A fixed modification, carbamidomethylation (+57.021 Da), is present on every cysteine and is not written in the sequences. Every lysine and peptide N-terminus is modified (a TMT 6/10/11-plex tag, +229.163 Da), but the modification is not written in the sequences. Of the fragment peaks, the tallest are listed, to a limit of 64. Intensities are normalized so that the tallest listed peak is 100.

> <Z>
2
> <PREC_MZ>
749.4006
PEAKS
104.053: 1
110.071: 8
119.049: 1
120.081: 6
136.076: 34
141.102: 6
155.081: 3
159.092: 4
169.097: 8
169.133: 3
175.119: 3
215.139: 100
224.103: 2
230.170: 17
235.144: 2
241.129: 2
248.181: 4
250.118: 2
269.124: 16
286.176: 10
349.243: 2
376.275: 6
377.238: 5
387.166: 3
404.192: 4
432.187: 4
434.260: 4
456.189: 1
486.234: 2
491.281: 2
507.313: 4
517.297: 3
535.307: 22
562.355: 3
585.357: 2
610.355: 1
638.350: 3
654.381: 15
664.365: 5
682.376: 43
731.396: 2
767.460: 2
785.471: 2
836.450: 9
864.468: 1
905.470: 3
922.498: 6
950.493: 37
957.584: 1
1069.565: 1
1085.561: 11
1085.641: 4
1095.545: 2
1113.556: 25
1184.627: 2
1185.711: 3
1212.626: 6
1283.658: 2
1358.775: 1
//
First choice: FGTFPGNYVAPV (0.99)
PTMs: only the fixed ones
Elemental formula: C70[13C]4H105N14[15N]O18
Monoisotopic mass: 1496.7867 Da
Precursor mass error: -0.0 ppm
Intensity explained: 83%
Bond coverage: 9 of 11
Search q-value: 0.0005
Protein match: Vinexin (SORBS3, O60504)
Location: 660-671
Species: Homo sapiens
Residues the ladder does not order: P5-G6, P11-V12
Matched peaks: 215.139 -> y2 | 286.176 -> y3 | 377.238 -> b1 | 434.260 -> b2 | 535.307 -> b3 | 682.376 -> b4 | 836.450 -> b6 | 950.493 -> b7 | 1113.556 -> b8 | 1212.626 -> b9 | 1283.658 -> b10 | 517.297 -> b3-H2O | 664.365 -> b4-H2O | 1095.545 -> b8-H2O | 349.243 -> a1 | 507.313 -> a3 | 654.381 -> a4 | 922.498 -> a7 | 1085.561 -> a8 | 1184.627 -> a9 | 141.102 -> internal AP-CO | 155.081 -> internal PG | 169.097 -> internal AP | 269.124 -> internal PGN | 432.187 -> internal PGNY | 120.081 -> F immonium | 136.076 -> Y immonium | 230.170 -> tag ion

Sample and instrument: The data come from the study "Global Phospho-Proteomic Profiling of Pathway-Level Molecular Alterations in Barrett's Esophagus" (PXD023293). Source species: Homo sapiens. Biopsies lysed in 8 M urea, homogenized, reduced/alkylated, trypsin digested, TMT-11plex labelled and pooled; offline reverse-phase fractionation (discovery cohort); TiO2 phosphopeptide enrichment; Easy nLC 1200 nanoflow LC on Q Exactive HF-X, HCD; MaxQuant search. Conditions of this sample: material: esophageal biopsy; multiplexed: Barrett's esophagus, paired adjacent normal and non-Barrett's control biopsies. The protease here was trypsin. Instrument of acquisition: Q Exactive HF-X. The peak lists were processed by MaxQuant, which moves fragments of known charge to their 1+ m/z.